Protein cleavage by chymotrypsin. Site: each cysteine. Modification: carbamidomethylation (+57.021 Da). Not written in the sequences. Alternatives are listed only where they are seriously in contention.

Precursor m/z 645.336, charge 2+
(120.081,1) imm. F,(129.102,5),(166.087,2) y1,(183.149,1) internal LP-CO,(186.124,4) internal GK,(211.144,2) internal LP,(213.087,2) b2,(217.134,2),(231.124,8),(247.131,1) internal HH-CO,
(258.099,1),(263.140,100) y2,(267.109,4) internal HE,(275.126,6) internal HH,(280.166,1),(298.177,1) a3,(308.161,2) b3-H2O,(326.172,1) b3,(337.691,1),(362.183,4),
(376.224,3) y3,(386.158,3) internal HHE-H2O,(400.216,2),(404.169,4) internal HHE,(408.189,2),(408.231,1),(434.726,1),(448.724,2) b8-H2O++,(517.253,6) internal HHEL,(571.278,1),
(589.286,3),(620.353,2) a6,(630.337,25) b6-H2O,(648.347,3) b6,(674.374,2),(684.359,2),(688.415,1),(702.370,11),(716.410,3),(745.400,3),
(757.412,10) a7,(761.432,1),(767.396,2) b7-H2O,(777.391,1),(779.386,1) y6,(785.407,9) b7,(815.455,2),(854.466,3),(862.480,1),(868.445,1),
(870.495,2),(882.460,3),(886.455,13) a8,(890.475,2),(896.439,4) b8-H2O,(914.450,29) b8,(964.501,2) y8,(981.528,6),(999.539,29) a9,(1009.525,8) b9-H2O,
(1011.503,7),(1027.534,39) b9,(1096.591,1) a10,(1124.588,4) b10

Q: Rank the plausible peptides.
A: (pyro)-QTIGKHHELPF
Confidence: firm